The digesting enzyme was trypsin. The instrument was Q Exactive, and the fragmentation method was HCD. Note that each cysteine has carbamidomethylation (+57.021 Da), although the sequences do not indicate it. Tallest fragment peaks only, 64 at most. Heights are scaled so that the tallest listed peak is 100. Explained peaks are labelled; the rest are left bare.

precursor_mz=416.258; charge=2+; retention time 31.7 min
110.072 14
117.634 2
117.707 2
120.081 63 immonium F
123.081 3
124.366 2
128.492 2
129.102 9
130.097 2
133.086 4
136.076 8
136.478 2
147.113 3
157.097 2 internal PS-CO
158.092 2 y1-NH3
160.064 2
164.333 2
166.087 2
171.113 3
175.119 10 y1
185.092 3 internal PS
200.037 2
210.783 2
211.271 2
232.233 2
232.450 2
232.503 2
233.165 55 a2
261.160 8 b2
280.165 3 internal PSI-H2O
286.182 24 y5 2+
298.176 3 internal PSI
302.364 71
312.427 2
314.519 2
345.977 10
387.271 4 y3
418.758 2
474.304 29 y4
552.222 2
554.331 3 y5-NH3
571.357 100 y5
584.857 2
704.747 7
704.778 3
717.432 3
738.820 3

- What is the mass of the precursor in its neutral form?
  Take the m/z, subtract 1.00728, multiply what remains by 2, and you get 830.501 Da.

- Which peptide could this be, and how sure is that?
  1. LFPSIVR | 90%

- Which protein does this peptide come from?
  Efflux RND transporter permease subunit (O6C86_09750, A0AAP3HE87), residues 302 to 308 (not unique: other genes encoding it, 5).

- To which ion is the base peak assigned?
  The m/z 571.357 peak is y5, meaning the last 5 residues (PSIVR), charge 1+.